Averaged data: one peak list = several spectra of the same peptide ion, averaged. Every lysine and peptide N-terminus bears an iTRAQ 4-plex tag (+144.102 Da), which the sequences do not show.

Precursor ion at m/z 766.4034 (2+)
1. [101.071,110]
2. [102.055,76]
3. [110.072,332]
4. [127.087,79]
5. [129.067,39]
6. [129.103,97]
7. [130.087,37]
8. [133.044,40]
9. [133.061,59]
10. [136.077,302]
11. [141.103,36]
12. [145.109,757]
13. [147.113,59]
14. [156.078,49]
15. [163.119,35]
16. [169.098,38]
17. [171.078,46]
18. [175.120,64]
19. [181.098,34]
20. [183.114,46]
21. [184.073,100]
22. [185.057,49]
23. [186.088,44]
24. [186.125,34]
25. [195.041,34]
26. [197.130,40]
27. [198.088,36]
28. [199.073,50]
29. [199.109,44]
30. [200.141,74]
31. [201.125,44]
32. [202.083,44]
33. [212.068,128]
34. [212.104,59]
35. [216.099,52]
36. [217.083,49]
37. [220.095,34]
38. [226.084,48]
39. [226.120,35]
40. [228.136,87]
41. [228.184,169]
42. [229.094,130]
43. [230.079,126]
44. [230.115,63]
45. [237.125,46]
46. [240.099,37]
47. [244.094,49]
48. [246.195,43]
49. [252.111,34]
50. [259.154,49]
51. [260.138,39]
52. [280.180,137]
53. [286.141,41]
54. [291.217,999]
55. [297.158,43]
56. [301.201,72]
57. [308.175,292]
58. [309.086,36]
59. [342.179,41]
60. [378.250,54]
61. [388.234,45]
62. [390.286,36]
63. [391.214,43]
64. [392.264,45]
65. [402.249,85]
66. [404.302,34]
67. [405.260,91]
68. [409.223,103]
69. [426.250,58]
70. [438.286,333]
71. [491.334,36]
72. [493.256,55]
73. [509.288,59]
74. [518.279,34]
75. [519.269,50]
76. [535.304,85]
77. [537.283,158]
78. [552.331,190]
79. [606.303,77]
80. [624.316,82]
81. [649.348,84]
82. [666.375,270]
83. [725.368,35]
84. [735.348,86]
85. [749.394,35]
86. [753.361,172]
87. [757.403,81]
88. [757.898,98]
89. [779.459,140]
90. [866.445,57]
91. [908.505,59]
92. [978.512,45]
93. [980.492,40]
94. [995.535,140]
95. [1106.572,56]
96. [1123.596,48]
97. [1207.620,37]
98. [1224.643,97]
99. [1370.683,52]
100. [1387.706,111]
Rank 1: YTQSEINNFK 0.99
Monoisotopic mass: 1530.7922 Da
Stretches of unproven order: none
Interpreted peaks: 291.217 y1 | 145.109 intact tag | 438.286 y2 | 136.077 immonium Y | 308.175 b1 | 666.375 y4 | 552.331 y3 | 753.361 b5 | 537.283 b3 | 779.459 y5 | 995.535 y7 | 280.180 a1 | 229.094 NN internal | 101.071 immonium Q | 409.223 b2 | 757.898 parent-NH3++ | 1224.643 y9 | 228.136 IN internal | 735.348 b5-H2O | 535.304 y3-NH3 | 649.348 y4-NH3 | 624.316 b4 | 757.403 parent-H2O++ | 606.303 b4-H2O | 102.055 immonium E | 200.141 IN-CO internal | 230.115 TQ internal | 212.104 TQ-H2O internal | 509.288 a3 | 908.505 y6 | 866.445 b6 | 1106.572 y8-NH3 | 216.099 QS internal | 519.269 b3-H2O | 199.073 SE-H2O internal | 217.083 SE internal | 1123.596 y8 | 978.512 y7-NH3 | 391.214 b2-H2O | 342.179 INN internal | 980.492 b7 | 1207.620 y9-NH3 | 198.088 QS-H2O internal | 725.368 a5

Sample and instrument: Origin (species): Plasmodium falciparum. Ions fragmented via HCD.